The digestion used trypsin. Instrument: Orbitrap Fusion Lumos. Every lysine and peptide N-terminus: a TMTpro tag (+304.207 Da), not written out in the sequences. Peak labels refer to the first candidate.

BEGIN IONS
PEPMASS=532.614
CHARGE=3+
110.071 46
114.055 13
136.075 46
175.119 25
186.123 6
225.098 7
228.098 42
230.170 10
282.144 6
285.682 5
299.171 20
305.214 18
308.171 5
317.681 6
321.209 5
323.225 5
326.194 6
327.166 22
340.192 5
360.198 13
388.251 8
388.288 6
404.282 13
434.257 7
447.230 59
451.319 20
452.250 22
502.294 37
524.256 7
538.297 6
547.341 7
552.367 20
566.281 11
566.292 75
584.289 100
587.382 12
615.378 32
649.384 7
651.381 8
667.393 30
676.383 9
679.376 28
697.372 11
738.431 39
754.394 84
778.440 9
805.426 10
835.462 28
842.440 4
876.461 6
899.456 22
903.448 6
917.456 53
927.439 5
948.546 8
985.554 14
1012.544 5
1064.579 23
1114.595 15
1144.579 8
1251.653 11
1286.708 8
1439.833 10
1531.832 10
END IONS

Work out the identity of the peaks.
175.12 (y1 +R), 360.20 (y3 +GQ), 447.23 (y4 +S), 584.29 (y5 +H), 697.37 (y6 +I), 754.39 (y7 +G), 917.46 (y8 +Y), 1144.58 (y10 +NL), 452.25 (b1 +M(ox)), 566.29 (b2 +N), 679.38 (b3 +L), 842.44 (b4 +Y), 899.46 (b5 +G), 1012.54 (b6 +I), 566.28 (y5-H2O), 502.29 (b2-CH4SO), 615.38 (b3-CH4SO), 778.44 (b4-CH4SO), 835.46 (b5-CH4SO), 948.55 (b6-CH4SO), 538.30 (a2), 651.38 (a3), 225.10 (int. HS), 308.17 (int. GIH), 110.07 (immonium H), 136.08 (immonium Y), 305.21 (intact tag)

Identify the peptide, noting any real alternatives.
M(ox)NLYGIHSGQR
Probability correct: 99%
Other contenders: -